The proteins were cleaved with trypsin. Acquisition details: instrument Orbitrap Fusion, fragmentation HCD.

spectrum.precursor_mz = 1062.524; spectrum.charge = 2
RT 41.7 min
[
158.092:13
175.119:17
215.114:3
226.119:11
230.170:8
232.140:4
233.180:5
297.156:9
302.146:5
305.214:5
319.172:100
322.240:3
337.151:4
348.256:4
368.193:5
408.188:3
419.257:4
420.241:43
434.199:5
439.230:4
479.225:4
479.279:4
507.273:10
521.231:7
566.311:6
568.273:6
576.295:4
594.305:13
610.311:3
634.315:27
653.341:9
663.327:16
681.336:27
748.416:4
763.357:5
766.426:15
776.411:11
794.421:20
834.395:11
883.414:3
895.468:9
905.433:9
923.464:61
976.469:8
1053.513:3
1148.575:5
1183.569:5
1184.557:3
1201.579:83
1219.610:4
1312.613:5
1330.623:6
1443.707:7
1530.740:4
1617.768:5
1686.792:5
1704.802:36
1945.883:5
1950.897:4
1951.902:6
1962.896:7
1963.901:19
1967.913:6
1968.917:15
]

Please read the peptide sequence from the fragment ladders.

The precursor m/z of 1062.524 at charge 2+ translates to a neutral mass of 2123.033 Da.

y ladder, starting at 19.018 for water plus a proton, read from the C-terminus:
y1 175.119: +156.101 = R
y2 232.140: +57.021 = G
y3 319.172: +87.032 = S
y4 434.199: +115.027 = D
y5 521.231: +87.032 = S
y6 634.315: +113.084 = L/I
y7 763.357: +129.042 = E
y8 834.395: +71.038 = A
y9 905.433: +71.038 = A
y10 976.469: +71.036 = A
y12 1201.579: +225.110 = a gap consistent with P + Q
y13 1330.623: +129.044 = E
y14 1443.707: +113.084 = L/I
y15 1530.740: +87.033 = S
y16 1617.768: +87.028 = S
y17 1704.802: +87.034 = S
From the final y ion to the whole peptide (MH+): 419.24 = D with the terminal +304.21

b ladder from the N-terminus, baseline proton = 1.007:
b1 420.241: +419.234 = D with the terminal +304.21
b2 507.273: +87.032 = S
b3 594.305: +87.032 = S
b4 681.336: +87.031 = S
b5 794.421: +113.085 = L/I
b6 923.464: +129.043 = E
b8 1148.575: +225.111 = a gap consistent with P + Q
b9 1219.610: +71.035 = A

Putting the steps together: (tmtpro)-DSSSLE[225.111 Da]AAAELSDSGR. This is not a full sequence. L stands for leucine or isoleucine, which have the same mass.

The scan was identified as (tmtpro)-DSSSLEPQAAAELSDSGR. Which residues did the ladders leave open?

PQ accounts for the 225.111 gap (calc. 225.111).
Its calculated mass is 2123.030 Da, and the precursor gives 2123.033.

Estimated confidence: almost certain, 99%
Peak assignments: 158.092: y1-NH3; 175.119: y1; 215.114: y2-NH3; 226.119: internal PQ; 232.140: y2; 297.156: internal PQA; 302.146: y3-NH3; 305.214: tag ion; 319.172: y3; 368.193: internal PQAA; 420.241: b1; 434.199: y4; 439.230: internal PQAAA; 479.279: a2; 507.273: b2; 521.231: y5; 566.311: a3; 568.273: internal PQAAAE; 576.295: b3-H2O; 594.305: b3; 634.315: y6; 653.341: a4; 663.327: b4-H2O; 681.336: b4; 763.357: y7; 766.426: a5; 776.411: b5-H2O; 794.421: b5; 834.395: y8; 895.468: a6; 905.433: y9; 923.464: b6; 976.469: y10; 1053.513: parent-H2O++; 1148.575: b8; 1183.569: y12-H2O; 1184.557: y12-NH3; 1201.579: y12; 1219.610: b9; 1312.613: y13-H2O; 1330.623: y13; 1443.707: y14; 1530.740: y15; 1617.768: y16; 1686.792: y17-H2O; 1704.802: y17